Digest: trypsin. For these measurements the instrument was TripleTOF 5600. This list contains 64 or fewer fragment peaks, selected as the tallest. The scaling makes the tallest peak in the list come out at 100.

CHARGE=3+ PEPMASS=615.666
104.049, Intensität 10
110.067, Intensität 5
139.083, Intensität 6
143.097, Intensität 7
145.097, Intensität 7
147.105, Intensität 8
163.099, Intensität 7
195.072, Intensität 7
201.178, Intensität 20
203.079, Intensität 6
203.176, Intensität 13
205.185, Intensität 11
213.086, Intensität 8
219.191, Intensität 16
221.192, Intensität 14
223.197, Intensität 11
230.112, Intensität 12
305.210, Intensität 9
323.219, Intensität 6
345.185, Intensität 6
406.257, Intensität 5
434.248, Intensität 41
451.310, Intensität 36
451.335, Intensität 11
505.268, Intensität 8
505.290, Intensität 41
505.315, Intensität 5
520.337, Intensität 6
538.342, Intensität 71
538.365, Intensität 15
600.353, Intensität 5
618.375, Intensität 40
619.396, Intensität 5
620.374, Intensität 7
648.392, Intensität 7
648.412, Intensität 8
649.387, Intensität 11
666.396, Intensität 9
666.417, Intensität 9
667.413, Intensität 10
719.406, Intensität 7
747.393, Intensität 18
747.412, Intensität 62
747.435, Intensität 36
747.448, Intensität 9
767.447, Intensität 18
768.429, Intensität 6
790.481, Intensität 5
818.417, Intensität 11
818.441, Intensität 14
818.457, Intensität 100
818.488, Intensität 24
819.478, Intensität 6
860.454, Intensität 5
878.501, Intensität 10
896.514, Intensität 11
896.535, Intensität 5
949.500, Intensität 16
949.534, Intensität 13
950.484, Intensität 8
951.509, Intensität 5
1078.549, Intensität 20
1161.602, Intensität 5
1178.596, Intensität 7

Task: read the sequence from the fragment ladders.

From precursor m/z 615.666 and charge 3+, the neutral mass comes to 1843.976 Da.

y series (read from the C-terminus; start 19.018, water plus a proton):
y1 451.310: +432.292 = K(+304.21)
y2 538.342: +87.032 = S
y3 666.417: +128.075 = Q
y4 767.447: +101.030 = T
From the last y ion to the intact peptide (MH+): 1077.54 = a gap, left open

For the b series, read from the N-terminus and start from a proton (1.007):
b1 434.248: +433.241 = E with the terminal +304.21
b2 505.290: +71.042 = A
b3 618.375: +113.085 = L/I
b4 747.412: +129.037 = E
b5 818.457: +71.045 = A
b6 949.500: +131.043 = M
b7 1078.549: +129.049 = E

The match is the peptide [+304.2054]-EALEAMETQSK[+304.2054]. Its calculated mass is 1843.981 Da. The steps do not tell L from I, so the letters chosen there are not shown by the ladders.

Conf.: 99%
Explained peaks: 230.112 [internal-TQ], 305.210 [intact tag], 406.257 [a1], 434.248 [b1], 451.310 [y1], 505.268 [y6-H2O++], 505.290 [b2], 520.337 [y2-H2O], 538.342 [y2], 618.375 [b3], 648.392 [y3-H2O], 649.387 [y3-NH3], 666.417 [y3], 747.412 [b4], 767.447 [y4], 818.457 [b5], 878.501 [y5-H2O], 896.514 [y5], 949.500 [b6], 1078.549 [b7]